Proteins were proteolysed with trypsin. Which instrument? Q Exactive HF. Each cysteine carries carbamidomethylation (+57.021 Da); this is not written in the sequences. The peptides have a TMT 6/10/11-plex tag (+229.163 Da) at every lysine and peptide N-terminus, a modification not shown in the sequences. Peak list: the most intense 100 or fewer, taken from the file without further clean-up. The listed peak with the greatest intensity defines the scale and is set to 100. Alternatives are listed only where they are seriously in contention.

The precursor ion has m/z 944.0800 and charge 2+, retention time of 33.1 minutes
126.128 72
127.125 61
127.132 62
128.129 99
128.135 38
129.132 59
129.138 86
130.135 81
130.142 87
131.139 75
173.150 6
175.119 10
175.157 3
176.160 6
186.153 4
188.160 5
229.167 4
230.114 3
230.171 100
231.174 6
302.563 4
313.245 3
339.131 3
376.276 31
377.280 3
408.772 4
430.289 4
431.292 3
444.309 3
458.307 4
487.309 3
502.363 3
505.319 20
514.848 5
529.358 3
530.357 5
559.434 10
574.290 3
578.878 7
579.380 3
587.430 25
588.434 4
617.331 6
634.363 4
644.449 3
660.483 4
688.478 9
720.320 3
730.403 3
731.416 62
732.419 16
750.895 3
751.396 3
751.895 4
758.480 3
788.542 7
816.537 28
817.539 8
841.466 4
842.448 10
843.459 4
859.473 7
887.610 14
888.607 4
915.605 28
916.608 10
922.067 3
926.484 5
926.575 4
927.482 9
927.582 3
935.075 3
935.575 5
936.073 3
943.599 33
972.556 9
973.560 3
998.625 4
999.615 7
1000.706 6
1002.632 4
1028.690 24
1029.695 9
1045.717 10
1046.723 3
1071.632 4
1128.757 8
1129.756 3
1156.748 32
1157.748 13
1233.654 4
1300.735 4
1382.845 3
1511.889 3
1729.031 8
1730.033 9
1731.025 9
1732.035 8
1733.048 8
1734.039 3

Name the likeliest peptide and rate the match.
KTQVLQPEEK
Confidence: 99%
Other contenders: none found

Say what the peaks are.
230.171 is cleaved tag, 128.129 is reporter, 130.142 is reporter, 129.138 is reporter, 130.135 is reporter, 131.139 is reporter, 126.128 is reporter, 731.416 is y4, 127.132 is reporter, 127.125 is reporter, 129.132 is reporter, 128.135 is reporter, 1156.748 is b6, 376.276 is y1, 816.537 is b3, 915.605 is b4, 587.430 is b1, 1028.690 is b5, 505.319 is y2, 732.419 is y4 M+1, 887.610 is a4, 1157.748 is b6 M+1, 842.448 is y5-NH3, 559.434 is a1, 916.608 is b4 M+1, 688.478 is b2, 972.556 is y6, 1029.695 is b5 M+1, 817.539 is b3 M+1, 1128.757 is a6, 578.878 is b6^2+, 788.542 is a3, 859.473 is y5, 231.174 is cleaved tag M+1, 617.331 is y3-NH3, 935.575 is precursor-NH3^2+, 514.848 is b5^2+, 1300.735 is y9, 841.466 is y5-H2O, 660.483 is a2, 588.434 is b1 M+1, 888.607 is a4 M+1, 1071.632 is y7, 634.363 is y3, 579.380 is b6^2+ M+1, 973.560 is y6 M+1, 1382.845 is b8, 487.309 is y2-H2O, 935.075 is precursor-H2O^2+, 377.280 is y1 M+1, 1511.889 is b9, 1129.756 is a6 M+1, 936.073 is precursor-NH3^2+ M+1, 230.114 is TQ internal